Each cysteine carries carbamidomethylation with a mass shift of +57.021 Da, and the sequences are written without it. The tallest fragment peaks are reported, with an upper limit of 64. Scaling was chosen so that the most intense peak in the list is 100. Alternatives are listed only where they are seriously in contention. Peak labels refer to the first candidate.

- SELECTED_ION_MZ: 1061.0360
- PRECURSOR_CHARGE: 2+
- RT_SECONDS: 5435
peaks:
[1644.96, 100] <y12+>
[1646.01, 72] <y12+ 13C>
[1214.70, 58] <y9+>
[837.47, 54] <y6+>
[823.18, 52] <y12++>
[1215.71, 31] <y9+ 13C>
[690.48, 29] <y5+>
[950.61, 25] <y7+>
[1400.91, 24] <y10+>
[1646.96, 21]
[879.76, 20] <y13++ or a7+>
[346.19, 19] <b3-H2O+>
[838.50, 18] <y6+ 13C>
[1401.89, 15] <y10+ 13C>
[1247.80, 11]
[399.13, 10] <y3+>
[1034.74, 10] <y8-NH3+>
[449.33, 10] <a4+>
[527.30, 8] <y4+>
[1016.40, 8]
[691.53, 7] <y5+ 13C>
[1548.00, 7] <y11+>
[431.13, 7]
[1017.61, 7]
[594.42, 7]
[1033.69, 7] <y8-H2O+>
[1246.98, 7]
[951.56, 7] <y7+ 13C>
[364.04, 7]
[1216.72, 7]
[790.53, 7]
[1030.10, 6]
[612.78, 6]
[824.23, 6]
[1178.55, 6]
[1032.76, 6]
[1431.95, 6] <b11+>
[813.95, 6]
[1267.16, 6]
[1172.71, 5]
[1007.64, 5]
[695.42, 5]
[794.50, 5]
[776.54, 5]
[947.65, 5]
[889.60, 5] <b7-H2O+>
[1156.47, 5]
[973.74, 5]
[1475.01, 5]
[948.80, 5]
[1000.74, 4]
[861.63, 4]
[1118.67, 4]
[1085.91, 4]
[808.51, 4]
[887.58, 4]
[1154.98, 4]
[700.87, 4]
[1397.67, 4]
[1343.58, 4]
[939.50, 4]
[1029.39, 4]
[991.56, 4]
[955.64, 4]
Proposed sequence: YSLLPFWYTLFYQSHR - confident, 99%
Formula: C106H141N23O24
Mass error: +2.6 ppm
Explained intensity: 71%
Residues the ladder does not order: Y1-L4, Y8-T9, S14-R16

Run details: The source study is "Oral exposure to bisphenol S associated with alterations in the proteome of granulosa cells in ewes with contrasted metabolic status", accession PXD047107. Sample from Ovis aries. The study examines how chronic oral bisphenol S exposure (0 or 50 µg/kg/day) affects the granulosa cell proteome of ewes on restricted or well-fed diets, in a 2x2 design with 4 pooled biological replicates per group. Experimental condition: strain: Ile-de-France; material: granulosa cells from preovulatory follicles; fraction: gel band 1. Peptides were generated by digestion with trypsin. Mass spectrometer: LTQ Orbitrap Velos. Fragment m/z values are accurate only to about 0.5.